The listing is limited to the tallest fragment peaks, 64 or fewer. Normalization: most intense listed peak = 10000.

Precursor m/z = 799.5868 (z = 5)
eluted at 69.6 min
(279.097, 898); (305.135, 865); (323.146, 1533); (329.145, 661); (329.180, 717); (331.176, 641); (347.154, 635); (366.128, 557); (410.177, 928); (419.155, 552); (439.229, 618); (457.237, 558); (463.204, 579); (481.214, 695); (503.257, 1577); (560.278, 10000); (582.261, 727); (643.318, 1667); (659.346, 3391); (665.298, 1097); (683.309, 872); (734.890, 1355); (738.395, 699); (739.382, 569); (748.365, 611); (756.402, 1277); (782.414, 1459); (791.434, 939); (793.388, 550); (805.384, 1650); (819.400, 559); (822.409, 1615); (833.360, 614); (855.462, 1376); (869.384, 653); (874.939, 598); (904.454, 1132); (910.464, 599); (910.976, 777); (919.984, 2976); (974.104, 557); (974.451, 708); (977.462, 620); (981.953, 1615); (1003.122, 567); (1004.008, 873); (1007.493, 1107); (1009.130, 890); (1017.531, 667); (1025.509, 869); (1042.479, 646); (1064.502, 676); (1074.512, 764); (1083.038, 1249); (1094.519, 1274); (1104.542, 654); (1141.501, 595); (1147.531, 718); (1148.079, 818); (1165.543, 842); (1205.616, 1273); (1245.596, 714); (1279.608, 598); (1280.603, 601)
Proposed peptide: no confident match

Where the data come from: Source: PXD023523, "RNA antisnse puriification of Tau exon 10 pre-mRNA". The sample material stems from Homo sapiens. Conditions of this sample: strain: SH-SY5Y; material: cells; genotype: stably expressing Tau minigene; treatment: GAPDH mRNA probe pull-down (control); extract: RNA antisense purification after UV crosslinking. The proteins had been digested by trypsin. The peptide ions were fragmented by HCD; the mass spectrometer was Q Exactive HF.